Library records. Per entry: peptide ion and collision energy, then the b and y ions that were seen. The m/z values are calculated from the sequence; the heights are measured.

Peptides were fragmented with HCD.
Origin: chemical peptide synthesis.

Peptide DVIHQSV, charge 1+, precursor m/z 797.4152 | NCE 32
215.103[13] b2
328.187[7] b3
333.177[14] y3
465.246[93] b4
470.236[100] y4
583.320[12] y5
593.304[66] b5
680.336[27] b6

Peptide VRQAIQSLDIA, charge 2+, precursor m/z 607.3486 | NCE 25
203.139[23] y2
256.177[3] b2
318.166[5] y3
348.711[6] b6 2+
384.235[2] b3
392.227[12] b7 2+
431.250[2] y4
448.769[7] b8 2+
455.272[8] b4
506.283[74] b9 2+
518.282[2] y5
562.825[8] b10 2+
568.357[28] b5
646.341[2] y6
696.415[30] b6
783.447[11] b7
896.531[16] b8
1011.558[100] b9

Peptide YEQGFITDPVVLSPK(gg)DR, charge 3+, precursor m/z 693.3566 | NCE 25
175.119[5] y1
293.113[22] b2
315.172[21] y4 2+
358.688[21] y5 2+
415.230[9] y6 2+
421.172[12] b3
464.764[9] y7 2+
478.193[4] b4
532.284[3] y3
562.825[33] y9 2+
620.338[5] y10 2+
625.262[11] b5
629.337[76] y4
670.862[11] y11 2+
716.369[95] y5
727.404[11] y12 2+
738.346[12] b6
800.938[6] y13 2+
829.453[100] y6
839.393[7] b7
893.478[15] y15 2+
928.521[53] y7
954.420[35] b8
1027.589[5] y8
1051.473[4] b9
1124.642[17] y9
1150.542[35] b10
1239.669[4] y10
1249.610[17] b11

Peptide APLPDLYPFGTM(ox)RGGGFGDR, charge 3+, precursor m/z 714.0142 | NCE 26
169.097[22] b2
175.119[4] y1
282.181[17] b3
494.261[1] b5
607.345[1] b6
685.817[28] y13 2+
767.349[12] y14 2+
770.408[1] b7
823.903[12] b16 2+
881.404[7] y16 2+
929.931[100] y17 2+
986.473[13] y18 2+

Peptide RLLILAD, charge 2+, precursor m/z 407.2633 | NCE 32
134.045[45] y1
205.082[32] y2
270.192[2] b2
318.166[2] y3
383.277[23] b3
496.361[100] b4
609.445[88] b5
680.482[18] b6

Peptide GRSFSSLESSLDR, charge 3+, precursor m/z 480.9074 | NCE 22
175.119[6] y1
245.635[4] y4 2+
289.151[14] y5 2+
290.146[16] y2
311.651[3] b6 2+
353.672[6] y6 2+
368.193[18] b7 2+
403.230[22] y3
410.214[7] y7 2+
432.714[18] b8 2+
448.230[3] b4
453.730[2] y8 2+
476.230[7] b9 2+
490.262[33] y4
535.262[9] b5
577.294[100] y5
622.294[56] b6
706.337[56] y6
735.378[42] b7
819.421[2] y7
864.421[12] b8

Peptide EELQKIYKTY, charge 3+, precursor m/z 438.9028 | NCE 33
182.081[100] y1
259.092[15] b2
283.129[73] y2
287.647[3] y4 2+
344.189[3] y5 2+
408.237[34] y6 2+
411.224[74] y3
472.266[8] y7 2+
528.808[14] y8 2+
574.287[66] y4
687.371[24] y5
815.466[23] y6

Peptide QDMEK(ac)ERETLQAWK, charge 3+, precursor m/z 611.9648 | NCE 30
147.113[35] y1
244.093[12] b2
333.192[32] y2
375.133[3] b3
404.229[19] y3
504.176[3] b4
516.285[28] y8 2+
532.288[12] y4
580.807[65] y9 2+
645.372[9] y5
651.803[3] b10 2+
665.859[100] y10 2+
730.381[94] y11 2+
746.420[7] y6
751.351[1] b12 2+
795.901[60] y12 2+
844.391[5] b13 2+
853.414[37] y13 2+
875.462[6] y7

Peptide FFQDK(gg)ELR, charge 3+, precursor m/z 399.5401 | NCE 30
175.119[49] y1
288.203[100] y2
295.144[26] b2
330.195[6] y4 2+
387.709[4] y5 2+
417.246[90] y3
451.738[3] y6 2+
525.272[10] y7 2+
538.230[6] b4
659.383[17] y4
774.410[47] y5
902.469[9] y6

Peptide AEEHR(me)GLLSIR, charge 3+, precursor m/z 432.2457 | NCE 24
175.119[4] y1
201.087[18] b2
288.203[1] y2
319.156[4] b5 2+
330.130[2] b3
347.667[2] b6 2+
375.235[7] y3
404.209[7] b7 2+
414.774[10] y7 2+
460.751[4] b8 2+
467.188[1] b4
483.304[38] y8 2+
488.319[9] y4
504.267[1] b9 2+
547.825[100] y9 2+
612.346[35] y10 2+
658.425[4] y6

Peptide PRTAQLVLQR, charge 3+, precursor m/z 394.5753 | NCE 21
175.119[4] y1
208.634[6] y3 2+
213.627[1] b4 2+
254.161[1] b2
258.169[8] y4 2+
277.656[31] b5 2+
303.178[16] y2
314.711[2] y5 2+
334.198[27] b6 2+
383.732[8] b7 2+
416.262[100] y3
426.246[7] b4
515.330[49] y4
554.305[43] b5
628.414[19] y5
667.389[49] b6
766.457[6] b7

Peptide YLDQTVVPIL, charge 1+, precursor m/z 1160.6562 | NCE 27
245.186[1] y2
277.155[7] b2
342.239[26] y3
392.182[16] b3
441.307[35] y4
520.240[24] b4
621.288[25] b5
720.356[90] b6
819.425[100] b7
916.477[6] b8
1029.562[10] b9

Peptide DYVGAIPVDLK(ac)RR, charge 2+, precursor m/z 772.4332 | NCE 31
175.119[13] y1
279.098[18] b2
378.166[5] b3
435.187[11] b4
463.283[27] y7 2+
506.225[28] b5
519.825[6] y8 2+
555.343[4] y9 2+
583.854[9] y10 2+
614.410[27] y4
619.309[8] b6
633.388[11] y11 2+
714.920[100] y12 2+
729.437[1] y5
925.558[23] y7
1038.642[3] y8
1166.700[6] y10
1369.747[5] b12